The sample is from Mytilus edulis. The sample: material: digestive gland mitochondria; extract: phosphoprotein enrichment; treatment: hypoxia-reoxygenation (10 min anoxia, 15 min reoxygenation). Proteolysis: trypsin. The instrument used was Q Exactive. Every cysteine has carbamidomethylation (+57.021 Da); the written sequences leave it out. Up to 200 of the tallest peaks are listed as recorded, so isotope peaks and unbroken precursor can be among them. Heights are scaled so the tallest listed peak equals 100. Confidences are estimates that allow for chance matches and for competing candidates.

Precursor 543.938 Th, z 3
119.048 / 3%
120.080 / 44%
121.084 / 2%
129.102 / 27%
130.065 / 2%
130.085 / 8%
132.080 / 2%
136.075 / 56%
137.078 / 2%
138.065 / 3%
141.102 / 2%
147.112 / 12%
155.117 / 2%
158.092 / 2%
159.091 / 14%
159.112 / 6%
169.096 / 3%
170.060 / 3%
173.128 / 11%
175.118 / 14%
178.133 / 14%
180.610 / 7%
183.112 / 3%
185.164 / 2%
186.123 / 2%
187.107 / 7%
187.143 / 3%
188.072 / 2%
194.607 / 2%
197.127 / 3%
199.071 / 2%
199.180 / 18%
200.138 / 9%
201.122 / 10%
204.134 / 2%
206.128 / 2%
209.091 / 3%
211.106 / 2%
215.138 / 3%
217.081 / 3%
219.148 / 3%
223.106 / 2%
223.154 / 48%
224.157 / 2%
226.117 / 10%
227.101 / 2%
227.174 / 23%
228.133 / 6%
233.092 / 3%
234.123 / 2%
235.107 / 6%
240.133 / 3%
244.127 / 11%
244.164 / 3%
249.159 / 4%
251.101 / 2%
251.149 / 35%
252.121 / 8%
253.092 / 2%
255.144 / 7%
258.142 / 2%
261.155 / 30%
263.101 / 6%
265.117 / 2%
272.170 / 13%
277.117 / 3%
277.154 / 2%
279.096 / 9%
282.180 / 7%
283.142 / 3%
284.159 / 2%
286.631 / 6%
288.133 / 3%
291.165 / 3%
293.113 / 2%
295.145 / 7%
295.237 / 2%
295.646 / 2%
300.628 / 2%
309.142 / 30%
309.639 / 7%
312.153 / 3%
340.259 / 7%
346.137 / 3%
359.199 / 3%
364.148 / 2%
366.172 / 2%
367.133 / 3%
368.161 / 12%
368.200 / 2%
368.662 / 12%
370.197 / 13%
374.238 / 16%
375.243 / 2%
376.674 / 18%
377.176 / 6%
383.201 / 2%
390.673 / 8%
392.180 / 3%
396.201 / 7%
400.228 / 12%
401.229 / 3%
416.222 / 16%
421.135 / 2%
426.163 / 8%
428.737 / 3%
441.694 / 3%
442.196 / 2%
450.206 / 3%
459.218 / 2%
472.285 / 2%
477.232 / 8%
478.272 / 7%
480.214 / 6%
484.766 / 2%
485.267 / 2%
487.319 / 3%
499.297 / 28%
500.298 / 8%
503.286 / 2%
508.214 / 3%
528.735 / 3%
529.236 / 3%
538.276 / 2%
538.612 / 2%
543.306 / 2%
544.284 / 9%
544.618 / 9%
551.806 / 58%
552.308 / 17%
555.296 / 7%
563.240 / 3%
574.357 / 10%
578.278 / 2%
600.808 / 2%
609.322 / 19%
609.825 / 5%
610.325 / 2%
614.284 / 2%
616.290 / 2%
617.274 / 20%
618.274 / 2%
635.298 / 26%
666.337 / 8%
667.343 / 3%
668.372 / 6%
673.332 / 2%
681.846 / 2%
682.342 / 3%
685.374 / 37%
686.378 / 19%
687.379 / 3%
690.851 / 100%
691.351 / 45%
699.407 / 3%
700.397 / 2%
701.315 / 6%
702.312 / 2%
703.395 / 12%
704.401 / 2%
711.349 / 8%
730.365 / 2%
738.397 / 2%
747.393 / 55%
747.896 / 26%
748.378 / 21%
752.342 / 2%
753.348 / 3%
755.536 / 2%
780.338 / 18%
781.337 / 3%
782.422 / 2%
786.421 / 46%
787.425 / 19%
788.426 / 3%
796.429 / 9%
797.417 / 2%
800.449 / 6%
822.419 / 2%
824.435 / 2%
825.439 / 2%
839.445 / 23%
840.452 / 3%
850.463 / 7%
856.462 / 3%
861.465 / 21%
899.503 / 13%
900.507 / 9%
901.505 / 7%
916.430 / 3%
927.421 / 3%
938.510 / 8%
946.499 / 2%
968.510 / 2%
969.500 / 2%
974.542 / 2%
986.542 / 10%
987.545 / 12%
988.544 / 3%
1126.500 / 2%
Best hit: HIHDNYFESLINK
Est. probability: 0.99
Share of listed intensity explained: 27%; Backbone bonds with an ion: 11 of 12; Peptide ends: one end was not made by the enzyme; Order not shown by the fragments: H1-I2
Peak identities:
120.080 → immonium F
121.084 → immonium F iso1
129.102 → y(1)-H2O
130.085 → y(1)-NH3
136.075 → immonium Y
137.078 → immonium Y iso1
147.112 → y(1)
194.607 → b(3)²⁺
223.154 → a(2)
224.157 → a(2) iso1
244.127 → y(2)-NH3
244.164 → y(4)²⁺
251.149 → b(2)
252.121 → b(4)²⁺
261.155 → y(2)
300.628 → b(5)-NH3²⁺
309.142 → b(5)²⁺
346.137 → int FES-H2O
364.148 → int FES
367.133 → int HDN
370.197 → b(3)-H2O
374.238 → y(3)
375.243 → y(3) iso1
390.673 → b(6)²⁺
477.232 → int FESL
480.214 → int IHDN
487.319 → y(4)
563.240 → b(9)-H2O²⁺
574.357 → y(5)
617.274 → b(5)
618.274 → b(5) iso1
703.395 → y(6)
704.401 → y(6) iso1
752.342 → a(6)
780.338 → b(6)
781.337 → b(6) iso1
850.463 → y(7)